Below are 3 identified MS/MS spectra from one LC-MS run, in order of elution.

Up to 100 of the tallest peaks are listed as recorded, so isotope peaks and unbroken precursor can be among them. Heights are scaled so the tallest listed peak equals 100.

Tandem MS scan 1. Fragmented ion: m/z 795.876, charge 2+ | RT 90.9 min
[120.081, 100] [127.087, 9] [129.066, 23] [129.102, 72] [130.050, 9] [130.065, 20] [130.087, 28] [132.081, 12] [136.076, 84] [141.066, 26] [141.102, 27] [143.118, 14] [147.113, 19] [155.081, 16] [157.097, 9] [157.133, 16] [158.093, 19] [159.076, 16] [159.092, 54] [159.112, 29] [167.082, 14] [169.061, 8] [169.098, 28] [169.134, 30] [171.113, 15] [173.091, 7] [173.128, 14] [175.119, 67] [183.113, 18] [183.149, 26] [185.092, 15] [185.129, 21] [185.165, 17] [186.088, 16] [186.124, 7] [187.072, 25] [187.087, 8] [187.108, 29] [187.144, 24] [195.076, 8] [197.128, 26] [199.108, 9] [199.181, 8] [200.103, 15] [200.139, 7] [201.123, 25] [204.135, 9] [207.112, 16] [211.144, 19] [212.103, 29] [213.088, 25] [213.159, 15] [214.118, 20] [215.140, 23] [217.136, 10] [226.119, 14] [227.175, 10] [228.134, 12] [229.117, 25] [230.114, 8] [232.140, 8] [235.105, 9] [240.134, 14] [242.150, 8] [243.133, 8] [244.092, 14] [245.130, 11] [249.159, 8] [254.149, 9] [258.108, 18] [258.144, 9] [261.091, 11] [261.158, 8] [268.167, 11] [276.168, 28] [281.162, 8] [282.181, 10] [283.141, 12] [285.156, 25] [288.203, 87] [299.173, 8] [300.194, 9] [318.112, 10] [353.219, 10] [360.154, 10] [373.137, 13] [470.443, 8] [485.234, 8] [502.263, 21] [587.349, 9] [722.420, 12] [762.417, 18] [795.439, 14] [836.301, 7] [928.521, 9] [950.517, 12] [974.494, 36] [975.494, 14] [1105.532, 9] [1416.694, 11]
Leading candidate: IDAGEMPDFLPETR
ID confidence: 0.99
Explained peaks: 120.081 F immonium, 175.119 y1, 974.494 y8, 276.168 y2, 229.117 b2, 201.123 a2, 502.263 y4, 158.093 y1-NH3, 762.417 y6, 975.494 y8 13C, 1105.532 y9, 485.234 y4-NH3

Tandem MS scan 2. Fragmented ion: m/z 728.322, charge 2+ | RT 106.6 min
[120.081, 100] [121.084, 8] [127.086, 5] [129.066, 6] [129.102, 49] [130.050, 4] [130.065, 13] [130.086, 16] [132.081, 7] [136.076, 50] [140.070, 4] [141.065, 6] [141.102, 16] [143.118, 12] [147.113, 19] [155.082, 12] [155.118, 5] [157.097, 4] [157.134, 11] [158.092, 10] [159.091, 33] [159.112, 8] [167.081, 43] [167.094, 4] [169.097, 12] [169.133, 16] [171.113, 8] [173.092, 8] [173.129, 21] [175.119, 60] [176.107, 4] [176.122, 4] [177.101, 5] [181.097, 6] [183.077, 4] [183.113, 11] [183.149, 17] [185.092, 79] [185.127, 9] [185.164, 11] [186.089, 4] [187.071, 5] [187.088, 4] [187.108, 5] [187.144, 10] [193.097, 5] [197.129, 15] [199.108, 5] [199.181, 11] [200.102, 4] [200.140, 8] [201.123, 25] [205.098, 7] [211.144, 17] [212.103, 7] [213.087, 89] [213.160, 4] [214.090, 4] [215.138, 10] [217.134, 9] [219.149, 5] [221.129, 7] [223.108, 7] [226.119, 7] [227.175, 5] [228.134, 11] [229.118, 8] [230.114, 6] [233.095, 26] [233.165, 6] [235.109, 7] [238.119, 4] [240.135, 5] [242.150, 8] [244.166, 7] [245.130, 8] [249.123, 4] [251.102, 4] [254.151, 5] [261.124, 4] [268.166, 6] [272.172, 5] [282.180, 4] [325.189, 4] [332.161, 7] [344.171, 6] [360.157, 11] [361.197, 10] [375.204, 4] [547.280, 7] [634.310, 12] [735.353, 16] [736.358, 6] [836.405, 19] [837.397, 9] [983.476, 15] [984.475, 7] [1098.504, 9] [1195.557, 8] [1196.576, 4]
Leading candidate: EMPDFTTSWWR
ID confidence: 0.99
Explained peaks: 120.081 F immonium, 175.119 y1, 159.091 W immonium, 233.095 a2, 836.405 y6, 735.353 y5, 983.476 y7, 634.310 y4, 360.157 internal PDF, 361.197 y2, 158.092 y1-NH3, 1098.504 y8, 121.084 F immonium 13C, 1195.557 y9, 984.475 y7 13C, 547.280 y3, 344.171 y2-NH3, 736.358 y5 13C, 176.122 y1 13C

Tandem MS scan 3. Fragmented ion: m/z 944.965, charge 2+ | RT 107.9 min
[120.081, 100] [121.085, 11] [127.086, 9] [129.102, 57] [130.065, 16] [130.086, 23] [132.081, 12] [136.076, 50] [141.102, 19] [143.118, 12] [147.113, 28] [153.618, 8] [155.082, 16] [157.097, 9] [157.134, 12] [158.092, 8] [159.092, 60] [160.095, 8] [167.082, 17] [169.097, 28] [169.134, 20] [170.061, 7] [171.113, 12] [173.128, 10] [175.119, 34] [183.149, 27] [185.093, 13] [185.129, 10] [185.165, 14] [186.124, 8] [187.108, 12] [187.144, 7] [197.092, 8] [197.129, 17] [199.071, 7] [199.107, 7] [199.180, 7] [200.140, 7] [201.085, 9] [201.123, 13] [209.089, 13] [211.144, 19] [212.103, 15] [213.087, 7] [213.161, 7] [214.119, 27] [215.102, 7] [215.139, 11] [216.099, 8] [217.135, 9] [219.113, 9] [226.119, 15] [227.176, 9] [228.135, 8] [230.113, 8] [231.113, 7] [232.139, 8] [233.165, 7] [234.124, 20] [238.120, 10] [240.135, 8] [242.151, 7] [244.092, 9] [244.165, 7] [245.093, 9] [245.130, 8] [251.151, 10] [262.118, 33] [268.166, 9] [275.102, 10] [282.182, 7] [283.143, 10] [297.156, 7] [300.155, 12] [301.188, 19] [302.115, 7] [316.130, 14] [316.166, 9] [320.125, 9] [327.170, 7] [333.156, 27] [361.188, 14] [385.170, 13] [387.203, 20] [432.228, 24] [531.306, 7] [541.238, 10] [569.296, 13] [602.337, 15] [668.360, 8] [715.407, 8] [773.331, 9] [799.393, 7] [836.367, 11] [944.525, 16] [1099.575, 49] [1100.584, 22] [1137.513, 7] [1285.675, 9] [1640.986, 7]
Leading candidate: GDVNFAWPSAEIAVMGPK
ID confidence: 0.99
Explained peaks: 120.081 F immonium, 159.092 W immonium, 129.102 y1-H2O, 1099.575 y11, 147.113 y1, 333.156 internal NFA, 432.228 y4, 130.086 y1-NH3, 1100.584 y11 13C, 301.188 y3, 602.337 y6, 361.188 internal VNF, 569.296 internal PSAEIA, 385.170 internal PSAE, 121.085 F immonium 13C, 1285.675 y12, 773.331 b7-NH3, 715.407 y7, 160.095 W immonium 13C, 531.306 y5, 244.165 y2

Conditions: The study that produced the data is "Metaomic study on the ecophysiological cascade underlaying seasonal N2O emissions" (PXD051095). Bead-beating in TEAB/NaDOC/B-PER, TCA precipitation, urea, DTT/IAA, trypsin digestion, HLB SPE; nanoLC C18 150-min gradient on Q Exactive Plus, DDA top10 HCD. Cleavage enzyme: trypsin. Instrument and fragmentation method: Q Exactive Plus, HCD.